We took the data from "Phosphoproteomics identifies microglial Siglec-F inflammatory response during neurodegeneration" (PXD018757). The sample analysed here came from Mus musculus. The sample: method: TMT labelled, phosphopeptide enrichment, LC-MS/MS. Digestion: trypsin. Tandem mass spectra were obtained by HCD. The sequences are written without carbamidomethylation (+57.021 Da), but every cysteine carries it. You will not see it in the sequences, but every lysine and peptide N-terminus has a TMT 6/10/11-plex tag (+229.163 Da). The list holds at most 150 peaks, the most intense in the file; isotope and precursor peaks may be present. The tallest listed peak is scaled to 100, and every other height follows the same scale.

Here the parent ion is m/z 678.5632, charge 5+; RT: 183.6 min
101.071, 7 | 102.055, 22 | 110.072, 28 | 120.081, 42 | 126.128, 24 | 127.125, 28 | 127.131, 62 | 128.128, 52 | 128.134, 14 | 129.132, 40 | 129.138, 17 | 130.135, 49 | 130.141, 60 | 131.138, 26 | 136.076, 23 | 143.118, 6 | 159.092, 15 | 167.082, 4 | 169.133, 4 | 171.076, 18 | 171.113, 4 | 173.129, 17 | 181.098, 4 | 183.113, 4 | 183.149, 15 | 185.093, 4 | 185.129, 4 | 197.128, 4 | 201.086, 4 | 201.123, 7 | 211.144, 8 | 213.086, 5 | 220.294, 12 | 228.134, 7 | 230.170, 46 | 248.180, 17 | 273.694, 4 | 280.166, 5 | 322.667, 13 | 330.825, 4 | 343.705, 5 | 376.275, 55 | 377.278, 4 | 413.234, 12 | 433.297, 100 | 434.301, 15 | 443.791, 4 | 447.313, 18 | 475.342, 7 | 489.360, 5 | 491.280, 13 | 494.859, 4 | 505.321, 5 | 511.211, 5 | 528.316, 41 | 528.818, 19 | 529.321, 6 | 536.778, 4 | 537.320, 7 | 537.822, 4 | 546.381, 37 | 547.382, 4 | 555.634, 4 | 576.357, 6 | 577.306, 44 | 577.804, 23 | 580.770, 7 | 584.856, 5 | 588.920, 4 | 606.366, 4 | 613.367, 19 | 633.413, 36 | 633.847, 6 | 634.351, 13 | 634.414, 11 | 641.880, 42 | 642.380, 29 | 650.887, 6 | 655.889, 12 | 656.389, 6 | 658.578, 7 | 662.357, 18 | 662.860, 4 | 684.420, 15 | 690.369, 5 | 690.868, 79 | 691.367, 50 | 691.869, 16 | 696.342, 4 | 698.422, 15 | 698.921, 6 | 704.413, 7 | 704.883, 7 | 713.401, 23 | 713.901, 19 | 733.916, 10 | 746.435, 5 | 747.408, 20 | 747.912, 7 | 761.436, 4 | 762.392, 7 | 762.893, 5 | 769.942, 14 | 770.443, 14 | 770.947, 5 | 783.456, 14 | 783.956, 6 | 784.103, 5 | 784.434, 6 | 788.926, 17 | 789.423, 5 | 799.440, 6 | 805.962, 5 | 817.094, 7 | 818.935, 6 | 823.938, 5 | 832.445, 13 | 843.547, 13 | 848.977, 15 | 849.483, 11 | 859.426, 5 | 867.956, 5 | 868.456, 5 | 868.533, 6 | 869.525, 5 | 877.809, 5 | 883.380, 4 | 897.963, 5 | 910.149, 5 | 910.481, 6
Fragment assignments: immonium Q at 101.071, reporter at 126.128, reporter at 127.125, reporter at 127.131, reporter at 128.128, reporter at 128.134, reporter at 129.132, reporter at 129.138, reporter at 130.135, reporter at 130.141, reporter at 131.138, internal-IG-28 at 143.118, internal-IG at 171.113, internal-LS-28 at 173.129, internal-LS-18 at 183.113, internal-PL-28 at 183.149, internal-AL at 185.129, internal-LS at 201.123, internal-PL at 211.144, internal-IGG at 228.134, tag ion at 230.170, y3^2+ at 273.694, y1 at 376.275, y1 iso1 at 377.278, b3-98 at 413.234, y2 at 433.297, y2 iso1 at 434.301, b5^2+ at 491.280, b3 at 511.211, b7-98^2+ at 528.316, b7-98^2+ iso1 at 528.818, b7-98^2+ iso2 at 529.321, y3 at 546.381, y3 iso1 at 547.382, b7^2+ at 577.306, b7^2+ iso1 at 577.804, b8-98^2+ at 584.856, b9-98^2+ at 613.367, y4 at 633.413, b8^2+ at 633.847, y4 iso1 at 634.414, b10-98^2+ at 641.880, b10-98^2+ iso1 at 642.380, y10-98^2+ at 655.889, y10-98^2+ iso1 at 656.389, b9^2+ at 662.357, b9^2+ iso1 at 662.860, b10^2+ at 690.868, b10^2+ iso1 at 691.367, b10^2+ iso2 at 691.869, b11-98^2+ at 698.422, b11-98^2+ iso1 at 698.921, y10^2+ at 704.883, y11-98^2+ at 713.401, y11-98^2+ iso1 at 713.901, b11^2+ at 747.408, b11^2+ iso1 at 747.912, y11^2+ at 762.392, y11^2+ iso1 at 762.893, y12-98^2+ at 769.942, y12-98^2+ iso1 at 770.443, y12-98^2+ iso2 at 770.947, b12-18^2+ at 788.926, b12-18^2+ iso1 at 789.423, y12^2+ at 818.935, b13-18^2+ at 832.445, y6 at 843.547, y14-98^2+ at 848.977, y14-98^2+ iso1 at 849.483, b14-18^2+ at 867.956, b14-18^2+ iso1 at 868.456, y14^2+ at 897.963
Match: GGS[Phospho]LKGDIGGLTSALDNQRS[Phospho]PLSLGK 99%
PTMs: phosphorylation on S3 and phosphorylation on S20
Intensity explained: 75%
Backbone bonds with an ion: 16 of 25
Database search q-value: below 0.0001
From protein: Voltage-dependent R-type calcium channel subunit alpha-1E (Cacna1e, Q61290)
Observed mass: 3387.780 Da
Stretches of unproven order: G1-S3, L4-K5, G6-D7, S13-A14, N17-S20, P21-L22